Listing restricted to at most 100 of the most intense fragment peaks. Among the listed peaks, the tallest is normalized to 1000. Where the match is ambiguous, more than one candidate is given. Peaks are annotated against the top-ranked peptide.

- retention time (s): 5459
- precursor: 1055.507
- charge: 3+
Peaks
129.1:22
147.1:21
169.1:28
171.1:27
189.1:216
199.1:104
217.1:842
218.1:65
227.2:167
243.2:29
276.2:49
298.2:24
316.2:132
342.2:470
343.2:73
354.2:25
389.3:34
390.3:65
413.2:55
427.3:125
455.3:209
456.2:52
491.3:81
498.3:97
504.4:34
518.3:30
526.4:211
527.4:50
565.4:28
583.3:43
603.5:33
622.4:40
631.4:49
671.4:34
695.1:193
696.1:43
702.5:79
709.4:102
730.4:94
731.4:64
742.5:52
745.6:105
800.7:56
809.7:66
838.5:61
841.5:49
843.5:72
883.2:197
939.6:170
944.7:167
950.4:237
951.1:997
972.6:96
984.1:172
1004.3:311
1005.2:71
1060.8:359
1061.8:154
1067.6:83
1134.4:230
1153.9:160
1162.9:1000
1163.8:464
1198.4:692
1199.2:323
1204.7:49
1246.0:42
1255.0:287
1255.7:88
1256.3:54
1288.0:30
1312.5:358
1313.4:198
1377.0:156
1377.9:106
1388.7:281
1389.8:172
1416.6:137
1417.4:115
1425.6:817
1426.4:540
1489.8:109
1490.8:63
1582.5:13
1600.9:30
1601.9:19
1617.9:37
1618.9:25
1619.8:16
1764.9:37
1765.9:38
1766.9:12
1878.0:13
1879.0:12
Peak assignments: 1162.9 (y20^2), 217.1 (b2), 1425.6 (y25^2), 1198.4 (y21^2), 1060.8 (y18^2), 1312.5 (y23^2), 1004.3 (y17^2), 1255.0 (y22^2), 1388.7 (y12), 950.4 (y25^3), 1134.4 (y19^2), 189.1 (a2), 883.2 (y15^2), 695.1 (y12^2), 1389.8 (y12 M+1), 939.6 (y16^2), 1153.9 (y20-H2O^2 or y20-NH3^2), 1377.0 (y24^2), 1416.6 (y25-H2O^2 or y25-NH3^2), 316.2 (b3), 1489.8 (y13), 745.6 (y13^2), 199.1 (b2-H2O), 709.4 (y6), 1067.6 (y9), 491.3 (y4), 809.7 (y14^2), 390.3 (y3), 1490.8 (y13 M+1), 413.2 (b4), 276.2 (y2), 841.5 (b8), 1204.7 (y10), 622.4 (y5), 1765.9 (y15 M+1), 1617.9 (y14), 1764.9 (y15), 1618.9 (y14 M+1), 298.2 (b3-H2O), 129.1 (y1-H2O), 147.1 (y1), 1878.0 (y16), 1879.0 (y16 M+1)
Assignment: SEVPEDLAGFIELFQTPSHTKESMTNEK
Certainty: 99%
Chemical formula: C138H214N34O49S; Share of listed intensity explained: 57%; Bonds covered: 23 of 27; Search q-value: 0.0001; Protein's organism: Homo sapiens

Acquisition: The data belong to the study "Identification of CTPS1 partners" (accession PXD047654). Sample organism: Homo sapiens. Sample conditions: strain: HEK293T; material: cells; extract: GFP-Trap immunoprecipitate, on-bead tryptic digest. Protease for the digest: trypsin. Which instrument and fragmentation? Orbitrap Fusion and HCD. The fragment scans are low resolution (about ±0.5 m/z).